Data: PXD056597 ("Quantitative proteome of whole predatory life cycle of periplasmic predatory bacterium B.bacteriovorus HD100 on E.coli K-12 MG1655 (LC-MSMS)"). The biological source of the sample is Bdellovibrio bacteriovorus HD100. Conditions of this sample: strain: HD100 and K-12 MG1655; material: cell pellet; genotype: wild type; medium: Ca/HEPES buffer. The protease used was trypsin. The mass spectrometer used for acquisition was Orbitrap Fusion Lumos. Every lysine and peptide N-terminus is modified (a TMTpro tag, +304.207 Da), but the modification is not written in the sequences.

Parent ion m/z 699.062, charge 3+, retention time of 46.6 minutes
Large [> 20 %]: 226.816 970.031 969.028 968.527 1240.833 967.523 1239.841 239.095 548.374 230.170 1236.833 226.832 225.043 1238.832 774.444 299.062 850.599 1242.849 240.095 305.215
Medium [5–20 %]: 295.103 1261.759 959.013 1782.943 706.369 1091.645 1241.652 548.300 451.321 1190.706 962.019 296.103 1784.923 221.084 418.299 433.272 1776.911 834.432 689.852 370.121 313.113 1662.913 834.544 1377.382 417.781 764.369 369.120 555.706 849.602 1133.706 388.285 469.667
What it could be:
1) QDSAQAVQELNKR, probability 90%
Mods: only the fixed ones
Theoretical neutral mass: 2094.1679 Da
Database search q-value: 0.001
From protein: Cation transport ATPase, E1-E2 family (Bd2609, Q6MK07)
Fragment annotation:
- cleaved tag, 305.215
- y4^2+, 417.781
- b1, 433.272
- b2, 548.300
- b4, 706.369
- y11^2+, 774.444
- b5, 834.432
- y4, 834.544
- y6, 1091.645
- y7, 1190.706
- y8, 1261.759
- y12, 1662.913